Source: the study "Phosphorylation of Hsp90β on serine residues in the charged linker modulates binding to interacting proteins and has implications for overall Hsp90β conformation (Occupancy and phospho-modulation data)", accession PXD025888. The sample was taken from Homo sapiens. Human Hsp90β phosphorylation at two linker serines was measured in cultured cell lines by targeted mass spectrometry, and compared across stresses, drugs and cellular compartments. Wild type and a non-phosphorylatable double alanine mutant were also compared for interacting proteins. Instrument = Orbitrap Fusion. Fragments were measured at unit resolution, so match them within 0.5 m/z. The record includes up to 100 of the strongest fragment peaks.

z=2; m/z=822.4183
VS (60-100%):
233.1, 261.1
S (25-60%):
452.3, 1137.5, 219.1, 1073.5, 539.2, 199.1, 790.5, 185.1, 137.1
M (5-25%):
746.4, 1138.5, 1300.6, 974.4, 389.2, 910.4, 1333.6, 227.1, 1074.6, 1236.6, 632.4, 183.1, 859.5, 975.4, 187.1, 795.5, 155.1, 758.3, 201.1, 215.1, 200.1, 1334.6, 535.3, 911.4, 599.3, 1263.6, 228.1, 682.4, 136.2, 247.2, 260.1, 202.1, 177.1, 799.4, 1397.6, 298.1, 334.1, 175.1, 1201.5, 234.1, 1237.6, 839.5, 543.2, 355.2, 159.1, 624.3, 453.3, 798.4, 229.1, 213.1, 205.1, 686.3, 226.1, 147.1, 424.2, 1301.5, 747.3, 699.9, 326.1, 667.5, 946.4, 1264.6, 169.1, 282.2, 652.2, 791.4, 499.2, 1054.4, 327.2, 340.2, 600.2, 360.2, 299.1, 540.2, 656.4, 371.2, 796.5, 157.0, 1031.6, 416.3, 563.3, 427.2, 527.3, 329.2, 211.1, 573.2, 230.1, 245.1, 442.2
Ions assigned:
mz,ion
137.1,y1-H2O
155.1,y1
219.1,a2
247.2,b2
326.1,b3-H2O
355.2,y3
452.3,y4
453.3,y4 iso1
599.3,y5
652.2,b5-H2O
746.4,y6
747.3,y6 iso1
859.5,y7
974.4,y8
975.4,y8 iso1
1137.5,y9
1138.5,y9 iso1
1300.6,y10
1301.5,y10 iso1
1397.6,y11
Proposed sequence: FVPYYDLFM[Oxidation]PSLK[Label:13C(6)15N(2)] - 0.75 / FVPYYDIFM[Oxidation]PSLK[Label:13C(6)15N(2)] - 0.25
The I/L forms fit the peaks equally well.
Neutral mass: 1642.822 Da